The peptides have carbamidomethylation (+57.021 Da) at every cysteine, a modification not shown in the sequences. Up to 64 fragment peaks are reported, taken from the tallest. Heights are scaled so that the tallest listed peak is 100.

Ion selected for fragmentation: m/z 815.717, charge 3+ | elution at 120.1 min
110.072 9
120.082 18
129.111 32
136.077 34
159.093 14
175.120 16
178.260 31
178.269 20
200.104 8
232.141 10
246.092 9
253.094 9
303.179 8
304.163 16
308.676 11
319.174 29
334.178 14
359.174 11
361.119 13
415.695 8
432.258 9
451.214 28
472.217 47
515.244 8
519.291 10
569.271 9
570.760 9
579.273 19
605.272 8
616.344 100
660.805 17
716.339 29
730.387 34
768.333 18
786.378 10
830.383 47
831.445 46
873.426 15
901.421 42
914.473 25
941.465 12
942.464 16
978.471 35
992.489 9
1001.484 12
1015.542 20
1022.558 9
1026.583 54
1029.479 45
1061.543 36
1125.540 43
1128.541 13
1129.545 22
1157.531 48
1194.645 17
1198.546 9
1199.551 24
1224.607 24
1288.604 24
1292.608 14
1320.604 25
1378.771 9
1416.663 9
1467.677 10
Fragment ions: y1 +R 175.120, y2 +G 232.141, y3 +S 319.174, y4 +L 432.258, y5 +S 519.291, y6 +P 616.344, y6^2 308.676, y7 +N 730.387, y9 +M[Oxidation]T 978.471, y10 +F 1125.540, y11 +Y 1288.604, y12 +Q 1416.663, b4 472.217, b5 +P 569.271, b6 +F 716.339, b7 +N 830.383, b7^2 415.695, b8 +A 901.421, b8^2 451.214, b9 +Q 1029.479, b9^2 515.244, b10 +Q 1157.531, b10^2 579.273, b11 +Y 1320.604, b11^2 660.805, b12 +F 1467.677, y9-64 914.473, y10-64 1061.543, y11-64 1224.607, b10-17^2 570.760, a8 873.426, a9 1001.484, a10 1129.545, a11 1292.608, int(AQ) 200.104, int(PFN) 359.174, imm. F 120.082, imm. Y 136.077
Shortlist:
* RGEEPFNAQQYFM[Oxidation]TNPSLSGR (99%)
Modified residues: oxidation on M13; Elemental formula: C105H157N31O35S; Intensity explained: 68%; Source protein: Polyphosphate kinase (ppk, Q2KA42); Protein positions: 692-712; Species: Rhizobium etli

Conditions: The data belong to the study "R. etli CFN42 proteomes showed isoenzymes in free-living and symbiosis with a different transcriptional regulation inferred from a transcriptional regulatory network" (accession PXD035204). The sample analysed here came from Rhizobium etli CFN 42. Comparative proteomics of Rhizobium etli CFN42 grown free-living for 6 h in ammonium-succinate minimal medium versus bacteroids isolated from Phaseolus vulgaris nodules at 18 days post-inoculation. Protein profiles were used to identify condition-specific isoenzymes and to infer transcriptional regulatory networks for each state. The proteins were cleaved with trypsin. The peptide ions were fragmented by HCD; the mass spectrometer was LTQ.